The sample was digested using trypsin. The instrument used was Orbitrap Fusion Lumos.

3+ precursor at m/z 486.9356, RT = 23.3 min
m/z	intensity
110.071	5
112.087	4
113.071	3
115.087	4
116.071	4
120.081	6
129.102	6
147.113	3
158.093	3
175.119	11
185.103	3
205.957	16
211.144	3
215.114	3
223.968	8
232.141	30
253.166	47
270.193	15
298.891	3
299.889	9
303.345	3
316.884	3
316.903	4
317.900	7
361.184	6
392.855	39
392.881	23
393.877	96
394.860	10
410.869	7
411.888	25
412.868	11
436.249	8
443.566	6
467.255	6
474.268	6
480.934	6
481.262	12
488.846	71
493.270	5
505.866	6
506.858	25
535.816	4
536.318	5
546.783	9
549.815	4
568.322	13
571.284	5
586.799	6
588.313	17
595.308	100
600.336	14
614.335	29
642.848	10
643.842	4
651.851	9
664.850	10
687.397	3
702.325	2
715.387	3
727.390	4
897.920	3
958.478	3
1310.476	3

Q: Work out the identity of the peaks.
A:
175.119	y1
232.141	y2
361.184	y3
474.268	y4
588.313	y5
546.783	y9++
595.308	y10++
270.193	b2
568.322	b5
715.387	b6
436.249	b7++
493.270	b8++
549.815	b9++
614.335	b10++
642.848	b11++
158.093	y1-NH3
215.114	y2-NH3
571.284	y5-NH3
727.390	y6-NH3
586.799	y10-NH3++
664.850	y11-NH3++
253.166	b2-NH3
687.397	a6
480.934	precursor-H2O+++
481.262	precursor-NH3+++
112.087	Imm-R-NH3
120.081	Imm-F

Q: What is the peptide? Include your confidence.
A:
1. LRPSNFRNLEGR, high

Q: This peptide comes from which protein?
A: Tenascin (TNC, P24821), residues 2186 to 2197.

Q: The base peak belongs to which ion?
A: Identity of m/z 595.308: y10++ - the last 10 residues (PSNFRNLEGR), charge 2+.

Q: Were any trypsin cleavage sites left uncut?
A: 1; cleavage was missed after R7.

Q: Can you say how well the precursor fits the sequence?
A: Referenced to the computed m/z of 486.9357, the error is -0.1 ppm.